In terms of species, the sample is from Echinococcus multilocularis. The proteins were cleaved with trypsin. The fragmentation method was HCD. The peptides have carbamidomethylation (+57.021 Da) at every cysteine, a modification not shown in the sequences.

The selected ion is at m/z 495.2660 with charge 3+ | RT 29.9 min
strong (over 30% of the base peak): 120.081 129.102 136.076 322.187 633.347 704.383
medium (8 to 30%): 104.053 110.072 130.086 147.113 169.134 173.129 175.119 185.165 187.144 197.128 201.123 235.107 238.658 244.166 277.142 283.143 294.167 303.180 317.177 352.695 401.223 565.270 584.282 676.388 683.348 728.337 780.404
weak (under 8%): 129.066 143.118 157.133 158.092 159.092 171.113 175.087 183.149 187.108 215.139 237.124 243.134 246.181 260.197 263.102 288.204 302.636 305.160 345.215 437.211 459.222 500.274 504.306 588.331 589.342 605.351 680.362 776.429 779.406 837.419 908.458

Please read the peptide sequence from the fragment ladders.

The precursor's neutral mass is 1482.776 Da, given m/z 495.2660 and charge 3+.

y series, read from the C-terminus, beginning at water plus a proton (19.018):
y1 175.119: +156.101 = R
y2 322.187: +147.068 = F
y3 437.211: +115.024 = D
y4 584.282: +147.071 = F
y5 683.348: +99.066 = V
y6 780.404: +97.056 = P
Last y ion to whole peptide (MH+): 703.38 = a gap, not read here

Take a proton (1.007) as the start and read the b series from the N-terminus:
b2 294.167: +293.160 = a gap that may be H + R (this step gives no order)
b4 504.306: +210.139 = a gap that may be L/I + P (this step gives no order)
b5 633.347: +129.041 = E
b6 704.383: +71.036 = A

That gives <293.160><210.139>EAPVFDFR; these steps do not settle the rest.

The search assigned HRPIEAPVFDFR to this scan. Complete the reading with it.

The gap of 293.160 is HR, calculated 293.160.
The gap of 210.139 is PI, calculated 210.137.
Calculated mass 1482.773 Da; observed 1482.776 Da.

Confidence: 99%
Annotated peaks: 110.072 imm(H), 120.081 imm(F), 158.092 y1-NH3, 169.134 internal PV-CO, 175.119 y1, 187.108 b3-H2O++, 197.128 internal PV, 215.139 internal IE-CO, 235.107 internal FD-CO, 243.134 internal IE, 263.102 internal FD, 277.142 b2-NH3, 294.167 b2, 305.160 y2-NH3, 317.177 b5++, 322.187 y2, 352.695 b6++, 401.223 b7++, 437.211 y3, 459.222 internal PVFD, 504.306 b4, 584.282 y4, 605.351 a5, 633.347 b5, 676.388 a6, 683.348 y5, 704.383 b6, 780.404 y6